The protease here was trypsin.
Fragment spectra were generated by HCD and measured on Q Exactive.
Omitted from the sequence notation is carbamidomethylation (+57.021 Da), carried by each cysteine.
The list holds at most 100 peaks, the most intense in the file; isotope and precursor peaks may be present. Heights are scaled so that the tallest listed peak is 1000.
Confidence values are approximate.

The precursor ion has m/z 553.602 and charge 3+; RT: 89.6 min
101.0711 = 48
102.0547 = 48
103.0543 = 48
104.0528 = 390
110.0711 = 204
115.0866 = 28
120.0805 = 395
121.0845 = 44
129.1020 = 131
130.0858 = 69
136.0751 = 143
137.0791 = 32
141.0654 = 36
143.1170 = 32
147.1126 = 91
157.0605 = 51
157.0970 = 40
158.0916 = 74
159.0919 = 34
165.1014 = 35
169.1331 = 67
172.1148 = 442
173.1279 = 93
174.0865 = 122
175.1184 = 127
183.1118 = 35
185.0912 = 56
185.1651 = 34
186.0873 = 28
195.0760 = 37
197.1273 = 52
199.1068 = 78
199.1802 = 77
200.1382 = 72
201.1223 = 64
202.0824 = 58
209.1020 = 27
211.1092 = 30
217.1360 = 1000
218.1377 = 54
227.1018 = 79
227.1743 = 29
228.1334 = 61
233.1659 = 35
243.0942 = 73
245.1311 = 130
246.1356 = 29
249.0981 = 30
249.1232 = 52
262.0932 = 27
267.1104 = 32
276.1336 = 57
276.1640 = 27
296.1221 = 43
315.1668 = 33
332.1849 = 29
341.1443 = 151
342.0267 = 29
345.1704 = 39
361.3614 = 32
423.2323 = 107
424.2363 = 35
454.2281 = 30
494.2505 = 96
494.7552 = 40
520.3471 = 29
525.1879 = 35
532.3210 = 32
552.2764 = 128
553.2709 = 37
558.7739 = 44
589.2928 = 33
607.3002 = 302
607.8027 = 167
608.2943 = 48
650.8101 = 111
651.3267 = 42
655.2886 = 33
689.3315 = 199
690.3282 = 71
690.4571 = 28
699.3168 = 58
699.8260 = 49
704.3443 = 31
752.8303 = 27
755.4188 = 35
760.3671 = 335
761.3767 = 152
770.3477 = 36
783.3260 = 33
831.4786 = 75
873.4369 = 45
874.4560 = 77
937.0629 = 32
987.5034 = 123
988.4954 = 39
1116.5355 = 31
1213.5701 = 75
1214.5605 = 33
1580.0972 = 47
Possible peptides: {"MLNSPENIAHEFTR": "99%"}
Modifications: none; Formula: C71H111N21O23S; Monoisotopic mass: 1657.7882 Da; Backbone bonds with an ion: 11 of 13; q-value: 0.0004; Neutral mass: 1657.784 Da; Residues the ladder does not order: M1-L2, H10-E11
Peak identities: 217.1360 is a2; 120.0805 is Imm-F; 104.0528 is Imm-M; 760.3671 is y6; 607.3002 is y10 2+; 110.0711 is Imm-H; 689.3315 is y5; 607.8027 is y10 2+ iso1; 761.3767 is y6 iso1; 341.1443 is int PEN; 245.1311 is b2; 175.1184 is y1; 987.5034 is y8; 174.0865 is int NS-CO; 650.8101 is y11 2+; 423.2323 is y3; 494.2505 is y8 2+; 227.1018 is int PE; 199.1068 is int PE-CO; 1213.5701 is y10; 158.0916 is y1-NH3; 200.1382 is int LN-CO; 228.1334 is int LN; 202.0824 is int NS; 699.3168 is y12-NH3 2+; 185.0912 is int SP; 218.1377 is a2 iso1; 249.1232 is int FT; 102.0547 is Imm-E; 873.4369 is y7; 121.0845 is Imm-F iso1; 558.7739 is y9 2+; 157.0970 is int SP-CO; 494.7552 is y8 2+ iso1; 345.1704 is y5 2+; 424.2363 is y3 iso1; 315.1668 is int LNS; 1116.5355 is y9; 454.2281 is int PENI; 246.1356 is b2 iso1; 209.1020 is int AH; 276.1640 is y2